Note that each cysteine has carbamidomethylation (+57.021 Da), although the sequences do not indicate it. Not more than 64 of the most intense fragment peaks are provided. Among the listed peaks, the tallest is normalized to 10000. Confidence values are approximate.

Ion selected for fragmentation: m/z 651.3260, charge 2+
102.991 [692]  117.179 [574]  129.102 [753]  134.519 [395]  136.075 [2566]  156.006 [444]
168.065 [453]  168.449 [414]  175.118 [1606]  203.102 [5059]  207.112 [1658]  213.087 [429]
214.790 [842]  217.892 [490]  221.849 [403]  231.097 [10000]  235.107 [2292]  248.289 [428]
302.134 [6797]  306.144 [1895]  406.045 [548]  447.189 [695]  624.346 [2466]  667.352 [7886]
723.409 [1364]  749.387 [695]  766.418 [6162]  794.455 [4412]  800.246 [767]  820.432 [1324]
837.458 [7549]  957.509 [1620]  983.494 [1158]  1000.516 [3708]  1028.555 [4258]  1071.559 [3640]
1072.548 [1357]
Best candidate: TEAYAVSSFK[Carbamyl]R (85%); or something else (15%)
Elemental formula: C57H88N16O19
Precursor mass error: -2.9 ppm
Share of listed intensity explained: 74%
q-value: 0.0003
Protein match: Titin (Ttn, A2ASS6)
Residues: 34280-34290
Measured neutral mass: 1300.637 Da
Order not shown by the fragments: T1-E2, S7-K10
Identified fragments: {"immonium Y": 136.075, "y1": 175.118, "a2": 203.102, "int(AY-CO)": 207.112, "b2-H2O": 213.087, "b2": 231.097, "int(AY)": 235.107, "b3": 302.134, "int(AYA)": 306.144, "b4-H2O": 447.189, "y5": 667.352, "y6-NH3": 749.387, "y6": 766.418, "y7-NH3": 820.432, "y7": 837.458, "y8-NH3": 983.494, "y8": 1000.516, "y9": 1071.559}

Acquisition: The sample was obtained from Mus musculus. Sample conditions: genotype: PABPN1 knockdown (shRNA); extract: acetyl-lysine peptide enrichment. The enzyme used for digestion was trypsin. The measurements were made on Q Exactive.